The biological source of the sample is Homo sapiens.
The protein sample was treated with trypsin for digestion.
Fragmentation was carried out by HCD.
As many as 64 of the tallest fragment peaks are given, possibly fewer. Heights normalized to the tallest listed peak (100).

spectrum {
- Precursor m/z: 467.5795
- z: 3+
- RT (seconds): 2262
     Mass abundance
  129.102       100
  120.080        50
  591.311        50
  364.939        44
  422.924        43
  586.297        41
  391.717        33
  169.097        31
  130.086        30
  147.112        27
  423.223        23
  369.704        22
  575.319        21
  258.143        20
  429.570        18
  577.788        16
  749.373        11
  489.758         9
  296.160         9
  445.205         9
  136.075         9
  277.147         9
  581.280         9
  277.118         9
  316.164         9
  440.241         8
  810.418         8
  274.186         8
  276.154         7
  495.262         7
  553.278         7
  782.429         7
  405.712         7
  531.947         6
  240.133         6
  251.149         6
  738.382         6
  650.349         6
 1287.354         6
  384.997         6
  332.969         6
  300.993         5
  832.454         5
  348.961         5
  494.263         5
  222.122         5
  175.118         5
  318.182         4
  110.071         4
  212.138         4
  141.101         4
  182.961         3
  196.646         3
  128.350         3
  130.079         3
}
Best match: TKNRYFPAFEK - very high
Mods: none | Precursor mass error: -5.8 ppm | Bonds covered: 8 of 10 | Protein match: Glutathione S-transferase A2 (GSTA2, P09210) | Organism: Homo sapiens | Observed mass: 1399.717 Da
Ions assigned: imm F = 120.08 | y1-H2O = 129.10 | y1-NH3 = 130.09 | imm Y = 136.08 | int. PA-CO = 141.10 | y1 = 147.11 | int. PA = 169.10 | b2-H2O = 212.14 | y2-H2O = 258.14 | y2 = 276.15 | int. FE = 277.12 | y5^2 = 296.16 | int. FPA = 316.16 | b6^2 = 405.71 | y3 = 423.22 | int. PAFE = 445.21 | b8^2 = 489.76 | y4 = 494.26 | y9-NH3^2 = 577.79 | int. NRYF = 581.28 | y9^2 = 586.30 | y5 = 591.31 | y10^2 = 650.35 | y6 = 738.38 | a6 = 782.43 | b6 = 810.42